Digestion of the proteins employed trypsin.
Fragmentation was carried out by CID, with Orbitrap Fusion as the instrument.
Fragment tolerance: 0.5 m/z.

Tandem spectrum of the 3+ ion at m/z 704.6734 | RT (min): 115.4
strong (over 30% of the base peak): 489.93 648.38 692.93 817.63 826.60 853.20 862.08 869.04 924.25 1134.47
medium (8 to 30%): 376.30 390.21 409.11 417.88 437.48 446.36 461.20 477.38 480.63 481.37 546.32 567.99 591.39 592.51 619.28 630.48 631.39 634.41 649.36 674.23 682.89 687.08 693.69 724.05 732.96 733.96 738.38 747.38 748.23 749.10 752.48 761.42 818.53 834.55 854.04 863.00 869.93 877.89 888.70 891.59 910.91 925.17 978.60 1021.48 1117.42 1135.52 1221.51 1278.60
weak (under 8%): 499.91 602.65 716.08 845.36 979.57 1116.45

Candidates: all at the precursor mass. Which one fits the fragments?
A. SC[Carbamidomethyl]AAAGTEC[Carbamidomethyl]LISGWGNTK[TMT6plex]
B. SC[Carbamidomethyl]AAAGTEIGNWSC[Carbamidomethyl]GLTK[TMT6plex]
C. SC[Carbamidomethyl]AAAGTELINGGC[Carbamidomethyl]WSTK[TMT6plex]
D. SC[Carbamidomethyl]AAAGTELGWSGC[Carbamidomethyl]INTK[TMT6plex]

Answer: A (SC[Carbamidomethyl]AAAGTEC[Carbamidomethyl]LISGWGNTK[TMT6plex]). Matched b and y ions: 24 for A, 10 for B, 11 for C and 11 for D.

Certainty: 99%
Annotation: y1 376.30 | b4 390.21 | y5^2+ 417.88 | b5 461.20 | y2 477.38 | y7^2+ 489.93 | y8^2+ 546.32 | b11^2+ 567.99 | y3 591.39 | y3 M+1 592.51 | b7 619.28 | y4 648.38 | y4 M+1 649.36 | y10^2+ 682.89 | b14-H2O^2+ 724.05 | b14^2+ 732.96 | y11^2+ 747.38 | b8 748.23 | b15-H2O^2+ 752.48 | b15^2+ 761.42 | y13^2+ 826.60 | y5 834.55 | y14^2+ 862.08 | b17^2+ 869.04 | y6 891.59 | y7 978.60 | y7 M+1 979.57 | b10 1021.48 | b11-H2O 1116.45 | b11 1134.47 | b11 M+1 1135.52 | b12 1221.51 | b13 1278.60